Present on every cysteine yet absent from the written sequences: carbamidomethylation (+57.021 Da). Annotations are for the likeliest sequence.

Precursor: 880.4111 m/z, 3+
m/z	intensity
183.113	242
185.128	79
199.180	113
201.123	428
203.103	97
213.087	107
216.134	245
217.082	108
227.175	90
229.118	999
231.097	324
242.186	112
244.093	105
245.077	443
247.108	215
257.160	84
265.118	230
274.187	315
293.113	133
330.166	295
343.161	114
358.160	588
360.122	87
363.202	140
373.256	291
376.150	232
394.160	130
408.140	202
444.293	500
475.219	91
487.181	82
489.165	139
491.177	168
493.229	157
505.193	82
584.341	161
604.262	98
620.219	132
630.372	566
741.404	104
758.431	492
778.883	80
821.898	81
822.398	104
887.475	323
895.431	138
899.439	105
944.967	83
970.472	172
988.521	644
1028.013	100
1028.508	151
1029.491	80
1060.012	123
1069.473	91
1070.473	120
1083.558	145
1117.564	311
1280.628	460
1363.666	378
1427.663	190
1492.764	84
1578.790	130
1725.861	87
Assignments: 274.187 (y2 +VR); 373.256 (y3 +V); 444.293 (y4 +A); 630.372 (y5 +W); 758.431 (y6 +Q); 887.475 (y7 +E); 988.521 (y8 +T); 1117.564 (y9 +E); 1280.628 (y10 +Y); 1427.663 (y11 +M[Oxidation]); 821.898 (y13^2 +SK); 895.431 (y14^2 +F); 944.967 (y15^2 +V); 1060.012 (y17^2 +TE); 229.118 (b2 +ID); 358.160 (b3 +E); 257.160 (y2-17); 741.404 (y6-17); 1363.666 (y11-64); 1578.790 (y13-64); 1725.861 (y14-64); 1028.013 (y17-64^2); 604.262 (b5-18); 201.123 (a2); 330.166 (a3); 203.103 (int. TE-28); 213.087 (int. TE-18); 216.134 (int. SK); 217.082 (int. DE-28); 231.097 (int. TE); 245.077 (int. DE); 247.108 (int. YT-18); 265.118 (int. YT); 293.113 (int. EY); 363.202 (int. FSK); 376.150 (int. EYT-18); 394.160 (int. EYT); 408.140 (int. DEY); 493.229 (int. YTEV); 822.398 (y13^2+i); 1028.508 (y17-64^2+i)
What it could be:
* IDEYTEVFSKM[Oxidation]YETEQWAVVR: high, 90%
Calculated monoisotopic mass: 2638.2261 Da | Share of listed intensity explained: 80% | Bond coverage: 16 of 20 | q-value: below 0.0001 | Protein: Exported protein (VSAL_I2192, B6EIK7) | Taxon: Aliivibrio salmonicida | Observed mass: 2638.211 Da

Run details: The origin of the sample is Aliivibrio salmonicida LFI1238. The sample: strain: LFI1238; medium: minimal medium with 1% beta-chitin as sole carbon source; time: mid-exponential phase. Enzymatic digestion was performed using trypsin. Spectra were acquired by HCD fragmentation; the instrument was Q Exactive.